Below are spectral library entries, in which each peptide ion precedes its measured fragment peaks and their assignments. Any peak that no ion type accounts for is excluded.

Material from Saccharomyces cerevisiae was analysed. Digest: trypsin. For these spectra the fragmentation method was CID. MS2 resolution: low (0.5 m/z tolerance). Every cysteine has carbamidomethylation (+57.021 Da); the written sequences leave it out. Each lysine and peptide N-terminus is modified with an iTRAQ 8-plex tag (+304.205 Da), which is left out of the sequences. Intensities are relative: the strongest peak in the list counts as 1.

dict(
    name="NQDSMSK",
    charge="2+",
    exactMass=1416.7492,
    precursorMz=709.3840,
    msms=[
    (419.2, 0.131, "b1"),
    (451.2, 0.265, "y1"),
    (538.2, 0.263, "y2"),
    (547.3, 0.077, "b2"),
    (662.3, 0.905, "b3"),
    (663.2, 0.065, "b3+i"),
    (669.4, 0.123, "y3"),
    (700.6, 0.128, "p-18^2"),
    (749.2, 0.095, "b4"),
    (756.4, 1.000, "y4"),
    (871.4, 0.153, "y5"),
    (880.3, 0.140, "b5"),
    (967.4, 0.111, "b6"),
    (982.5, 0.091, "y6-17"),
    (999.4, 0.129, "y6")
]
)
Confidence: 99%

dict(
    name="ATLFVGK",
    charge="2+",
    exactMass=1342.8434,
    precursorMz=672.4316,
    msms=[
    (348.1, 0.206, "a1"),
    (376.1, 0.867, "b1"),
    (451.2, 0.144, "y1"),
    (508.3, 1.000, "y2"),
    (590.3, 0.733, "b3"),
    (591.3, 0.207, "b3+i"),
    (607.4, 0.633, "y3"),
    (663.6, 0.459, "p-18^2"),
    (737.5, 0.841, "b4"),
    (836.4, 0.750, "b5"),
    (968.6, 0.983, "y6"),
    (969.5, 0.158, "y6+i")
]
)
Confidence: 99%

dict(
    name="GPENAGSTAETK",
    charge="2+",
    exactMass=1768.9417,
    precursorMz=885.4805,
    msms=[
    (362.3, 0.400, "b1"),
    (451.2, 0.444, "y1"),
    (552.3, 1.000, "y2"),
    (588.3, 0.471, "b3"),
    (681.4, 0.338, "y3"),
    (702.1, 0.506, "b4"),
    (752.2, 0.511, "y4"),
    (753.4, 0.296, "y4+i"),
    (773.3, 0.819, "b5"),
    (774.2, 0.325, "b5+i"),
    (830.2, 0.307, "b6"),
    (853.3, 0.755, "y5"),
    (854.4, 0.484, "y5+i"),
    (917.6, 0.387, "b7"),
    (997.4, 0.804, "y7"),
    (998.3, 0.303, "y7+i"),
    (1068.6, 0.425, "y8"),
    (1182.7, 0.617, "y9"),
    (1218.5, 0.661, "b10"),
    (1219.4, 0.356, "b10+i"),
    (1408.7, 0.570, "y11"),
    (1409.8, 0.455, "y11+i")
]
)
Confidence: 99%